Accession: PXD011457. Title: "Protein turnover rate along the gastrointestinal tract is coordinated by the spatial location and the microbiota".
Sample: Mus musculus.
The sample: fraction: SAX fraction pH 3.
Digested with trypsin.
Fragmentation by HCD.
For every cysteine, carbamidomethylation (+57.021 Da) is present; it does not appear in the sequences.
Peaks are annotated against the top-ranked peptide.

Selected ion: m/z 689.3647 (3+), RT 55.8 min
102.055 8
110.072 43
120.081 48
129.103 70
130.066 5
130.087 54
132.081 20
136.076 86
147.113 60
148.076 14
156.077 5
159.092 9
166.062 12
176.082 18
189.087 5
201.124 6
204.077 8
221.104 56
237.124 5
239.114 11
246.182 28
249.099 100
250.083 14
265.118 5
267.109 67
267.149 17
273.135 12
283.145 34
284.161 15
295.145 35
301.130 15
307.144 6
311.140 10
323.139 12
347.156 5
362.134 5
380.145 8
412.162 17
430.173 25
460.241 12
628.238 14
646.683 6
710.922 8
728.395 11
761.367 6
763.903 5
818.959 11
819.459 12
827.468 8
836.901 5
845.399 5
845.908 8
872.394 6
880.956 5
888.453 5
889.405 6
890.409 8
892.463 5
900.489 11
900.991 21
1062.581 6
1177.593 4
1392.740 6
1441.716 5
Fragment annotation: [(102.06, "a1"), (110.07, "imm H"), (120.08, "imm F"), (129.10, "y1-18"), (130.09, "y1-17"), (136.08, "imm Y"), (147.11, "y1"), (237.12, "internal YT-28"), (239.11, "a2"), (246.18, "y2"), (249.10, "b2-18"), (265.12, "internal YT"), (267.11, "b2"), (267.15, "internal FF-28"), (273.14, "internal HY-28"), (295.15, "internal FF"), (301.13, "internal HY"), (362.13, "internal YTD-18"), (380.15, "internal YTD"), (412.16, "b3-18"), (430.17, "b3"), (628.24, "b5-18"), (710.92, "y12^2"), (818.96, "y14^2"), (819.46, "y14^2 isotope"), (845.40, "b14-18^2"), (845.91, "b14-18^2 isotope"), (900.49, "y15^2"), (900.99, "y15^2 isotope")]
First choice: EHYTDLKDRPFFTGLVK 0.90
PTMs: none | Calculated monoisotopic mass: 2065.0633 Da | Error: +4.3 ppm | Order not shown by the fragments: E1-H2, T4-D5, L6-L15